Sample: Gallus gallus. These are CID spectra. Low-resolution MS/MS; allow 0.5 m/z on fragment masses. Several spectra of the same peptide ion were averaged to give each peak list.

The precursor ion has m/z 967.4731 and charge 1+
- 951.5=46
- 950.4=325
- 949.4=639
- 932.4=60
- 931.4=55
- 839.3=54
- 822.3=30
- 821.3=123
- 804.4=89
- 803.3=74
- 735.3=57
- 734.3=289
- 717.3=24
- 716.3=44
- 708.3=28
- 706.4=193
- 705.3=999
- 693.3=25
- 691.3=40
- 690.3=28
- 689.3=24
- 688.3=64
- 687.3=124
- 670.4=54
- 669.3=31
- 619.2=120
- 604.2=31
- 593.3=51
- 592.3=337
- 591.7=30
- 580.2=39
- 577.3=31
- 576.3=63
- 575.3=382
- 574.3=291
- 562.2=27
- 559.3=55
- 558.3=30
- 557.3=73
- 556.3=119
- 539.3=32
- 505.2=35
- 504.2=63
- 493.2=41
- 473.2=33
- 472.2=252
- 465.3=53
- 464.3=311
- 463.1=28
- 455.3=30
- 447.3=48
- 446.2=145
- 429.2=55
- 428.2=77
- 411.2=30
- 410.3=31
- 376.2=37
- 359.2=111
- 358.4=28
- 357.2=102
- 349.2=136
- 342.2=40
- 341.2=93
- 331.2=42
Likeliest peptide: YVIQDDSK (high)
Elemental formula: C42H66N10O16
Matched intensity: 58%
Order not shown by the fragments: none
Ion assignments:
349.2,y3 +DSK
464.3,y4 +D
592.3,y5 +Q
705.3,y6 +I
804.4,y7 +V
619.2,b5
734.3,b6 +D
821.3,b7 +S
446.2,y4-H2O
574.3,y5-H2O
687.3,y6-H2O
949.4,precursor-H2O
447.3,y4-H2O isotope
465.3,y4 isotope
593.3,y5 isotope
688.3,y6-H2O isotope
706.4,y6 isotope
735.3,b6 isotope
822.3,b7 isotope